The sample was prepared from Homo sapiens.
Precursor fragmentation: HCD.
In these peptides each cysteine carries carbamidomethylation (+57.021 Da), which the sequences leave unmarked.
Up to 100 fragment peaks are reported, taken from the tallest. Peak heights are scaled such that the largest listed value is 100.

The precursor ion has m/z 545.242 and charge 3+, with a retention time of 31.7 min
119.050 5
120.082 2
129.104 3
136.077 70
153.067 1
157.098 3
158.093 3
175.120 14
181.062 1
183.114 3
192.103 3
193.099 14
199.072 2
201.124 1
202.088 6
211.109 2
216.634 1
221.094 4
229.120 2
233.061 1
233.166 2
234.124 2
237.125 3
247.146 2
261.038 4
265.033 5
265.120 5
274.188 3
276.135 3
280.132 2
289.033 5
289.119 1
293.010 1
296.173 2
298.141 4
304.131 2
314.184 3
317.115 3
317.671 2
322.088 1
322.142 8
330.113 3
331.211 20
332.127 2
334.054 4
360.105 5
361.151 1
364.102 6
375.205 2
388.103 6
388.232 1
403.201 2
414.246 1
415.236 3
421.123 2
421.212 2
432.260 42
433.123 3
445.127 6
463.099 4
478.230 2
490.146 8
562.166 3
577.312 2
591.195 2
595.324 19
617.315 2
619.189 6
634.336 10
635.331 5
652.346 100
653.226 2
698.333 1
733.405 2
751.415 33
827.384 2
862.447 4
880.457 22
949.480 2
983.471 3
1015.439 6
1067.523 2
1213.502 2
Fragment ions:
175.120	y1 +R
274.188	y2 +V
331.211	y3 +G
432.260	y4 +T
216.634	y4^2+
595.324	y5 +Y
652.346	y6 +G
751.415	y7 +V
880.457	y8 +E
158.093	y1-NH3
314.184	y3-NH3
414.246	y4-H2O
415.236	y4-NH3
577.312	y5-H2O
634.336	y6-H2O
317.671	y6-H2O^2+
733.405	y7-H2O
862.447	y8-H2O
421.123	b3-NH3
129.104	int. VG-CO
157.098	int. VG
193.099	int. GY-CO
201.124	int. EV-CO
211.109	int. EV-H2O
221.094	int. GY
229.120	int. EV
237.125	int. YT-CO
265.120	int. YT
304.131	int. GYT-H2O
322.142	int. GYT
421.212	int. VGYT
136.077	imm(Y)
Best candidate: NYCRCEVGYTGVR
Assignment confidence: good
Could also be: none close
Modified residues: only the fixed ones | Matched intensity: 73% | Bond coverage: 8 of 12 | Source protein: Proepiregulin (EREG, O14944) | Location: 90-102 | Protein's organism: Homo sapiens | Residues whose order the peaks leave open: N1-C5